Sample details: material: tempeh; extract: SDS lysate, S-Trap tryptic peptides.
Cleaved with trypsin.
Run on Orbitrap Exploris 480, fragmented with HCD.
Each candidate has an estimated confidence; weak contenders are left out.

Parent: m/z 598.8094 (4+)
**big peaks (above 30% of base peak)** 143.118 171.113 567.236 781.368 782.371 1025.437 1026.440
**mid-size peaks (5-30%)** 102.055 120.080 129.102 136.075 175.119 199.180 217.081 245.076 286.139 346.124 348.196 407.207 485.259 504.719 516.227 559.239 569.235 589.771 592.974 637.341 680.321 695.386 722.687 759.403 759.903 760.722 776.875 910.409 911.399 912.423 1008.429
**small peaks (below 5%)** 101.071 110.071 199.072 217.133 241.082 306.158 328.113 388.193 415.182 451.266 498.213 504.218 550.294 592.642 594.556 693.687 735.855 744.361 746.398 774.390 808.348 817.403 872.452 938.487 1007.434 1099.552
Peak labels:
m/z 175.119: y1 +R
m/z 746.398: y5
m/z 693.687: y16+++
m/z 722.687: y17+++ +S
m/z 199.180: a2
m/z 594.556: precursor-NH3++++
m/z 101.071: immonium Q
m/z 102.055: immonium E
m/z 136.075: immonium Y
Peptide matches:
#1 ILSEEEQAKENVYIQKWER | uncertain
Precursor neutral mass: 2391.208 Da